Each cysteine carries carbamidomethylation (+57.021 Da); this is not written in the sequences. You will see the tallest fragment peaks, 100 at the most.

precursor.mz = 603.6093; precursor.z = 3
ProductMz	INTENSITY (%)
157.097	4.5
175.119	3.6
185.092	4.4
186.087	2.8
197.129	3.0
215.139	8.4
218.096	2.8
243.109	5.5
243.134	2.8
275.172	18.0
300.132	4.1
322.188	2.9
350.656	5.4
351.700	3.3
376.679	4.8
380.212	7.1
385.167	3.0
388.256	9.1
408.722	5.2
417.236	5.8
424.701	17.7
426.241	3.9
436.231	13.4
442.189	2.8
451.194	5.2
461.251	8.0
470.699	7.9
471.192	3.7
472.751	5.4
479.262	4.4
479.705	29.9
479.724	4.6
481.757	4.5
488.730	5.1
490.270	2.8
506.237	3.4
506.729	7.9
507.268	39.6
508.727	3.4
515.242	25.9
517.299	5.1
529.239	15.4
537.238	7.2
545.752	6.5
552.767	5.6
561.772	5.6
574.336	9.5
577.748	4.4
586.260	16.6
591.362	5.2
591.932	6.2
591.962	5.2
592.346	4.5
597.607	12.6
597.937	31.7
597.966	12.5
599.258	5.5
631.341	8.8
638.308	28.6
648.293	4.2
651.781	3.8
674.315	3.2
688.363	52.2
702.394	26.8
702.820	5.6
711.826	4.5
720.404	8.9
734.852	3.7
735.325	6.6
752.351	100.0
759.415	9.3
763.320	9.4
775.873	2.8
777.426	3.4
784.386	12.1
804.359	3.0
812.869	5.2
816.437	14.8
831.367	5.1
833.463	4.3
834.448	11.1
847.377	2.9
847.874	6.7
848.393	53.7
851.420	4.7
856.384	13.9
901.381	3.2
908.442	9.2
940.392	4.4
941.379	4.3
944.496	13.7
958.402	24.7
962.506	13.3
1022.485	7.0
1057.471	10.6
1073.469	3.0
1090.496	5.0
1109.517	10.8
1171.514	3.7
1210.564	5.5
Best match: PSYNHTSNGVNMANFR, 99%
Precursor mass error: +0.0 ppm | Matched intensity: 48% | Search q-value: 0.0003 | Protein match: Tektin (CHLREDRAFT_24358, A8J8F6) | Location: 2-17 | Measured neutral mass: 1807.806 Da
Identified fragments: {"y6": 752.351, "y4": 507.268, "p-NH3³⁺": 597.937, "b9²⁺": 479.705, "y5": 638.308, "b9": 958.402, "b11²⁺": 586.260, "b10²⁺": 529.239, "y15²⁺": 856.384, "y3": 436.231, "p-H2O³⁺": 597.607, "y10": 1109.517, "b10": 1057.471, "y8": 908.442, "b9-H2O²⁺": 470.699, "y9": 1022.485, "y15-NH3²⁺": 847.874, "y6-NH3": 735.325, "b5": 599.258, "y11": 1210.564, "b6²⁺": 350.656, "y14²⁺": 812.869, "b8²⁺": 451.194, "y6²⁺": 376.679, "y7": 851.420, "a2": 157.097, "b11-NH3²⁺": 577.748, "b9-H2O": 940.392, "b2": 185.092, "b9-NH3": 941.379, "b5²⁺": 300.132, "b12²⁺": 651.781, "b9-NH3²⁺": 471.192, "b11": 1171.514, "y1": 175.119, "b8": 901.381, "y12²⁺": 674.315, "b7-H2O²⁺": 385.167, "y14-NH3²⁺": 804.359, "y15-H2O²⁺": 847.377, "y2": 322.188, "internal AN": 186.087, "b8-H2O²⁺": 442.189}

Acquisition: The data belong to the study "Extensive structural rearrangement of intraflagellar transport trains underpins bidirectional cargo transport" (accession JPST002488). The sample originates from Chlamydomonas reinhardtii. Recorded for this sample: strain: CC-4422 (dhc1b-3, mt+); genotype: dhc1b-3 temperature-sensitive dynein-2 heavy chain mutant; material: cilia; treatment: 34 °C for 10 hours, in situ DSSO cross-linking; medium: Tris-acetate-phosphate (TAP); extract: DSSO cross-linked peptides, size exclusion chromatography fraction; fraction: SEC B12. For digestion, trypsin was used. MS used: Orbitrap Eclipse.